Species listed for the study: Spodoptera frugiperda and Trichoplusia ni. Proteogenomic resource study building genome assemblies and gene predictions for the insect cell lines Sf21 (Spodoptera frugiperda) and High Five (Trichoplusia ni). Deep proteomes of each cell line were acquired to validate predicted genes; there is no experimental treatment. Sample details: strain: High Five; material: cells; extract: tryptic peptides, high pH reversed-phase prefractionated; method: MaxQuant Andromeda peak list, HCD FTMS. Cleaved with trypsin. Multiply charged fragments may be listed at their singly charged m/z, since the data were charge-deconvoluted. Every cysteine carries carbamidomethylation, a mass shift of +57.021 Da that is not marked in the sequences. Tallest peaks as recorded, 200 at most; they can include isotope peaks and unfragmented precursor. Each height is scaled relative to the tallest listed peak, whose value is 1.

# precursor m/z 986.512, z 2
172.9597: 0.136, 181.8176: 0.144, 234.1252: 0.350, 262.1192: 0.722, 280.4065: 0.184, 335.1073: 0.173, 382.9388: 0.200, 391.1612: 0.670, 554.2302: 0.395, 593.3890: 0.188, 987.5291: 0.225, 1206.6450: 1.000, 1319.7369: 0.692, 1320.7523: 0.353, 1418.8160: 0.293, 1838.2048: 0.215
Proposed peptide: NFEYVINEAQNLVYKK (fairly high, 90%)
Modifications: none
Molecular formula: C91H138N22O27
Monoisotopic mass: 1971.0102 Da
Intensity explained: 69%
Cleavages seen: 5 of 15
Ion assignments:
* 1206.6450 = y10
* 262.1192 = b2
* 1319.7369 = y11
* 391.1612 = b3
* 554.2302 = b4
* 234.1252 = a2
* 1418.8160 = y12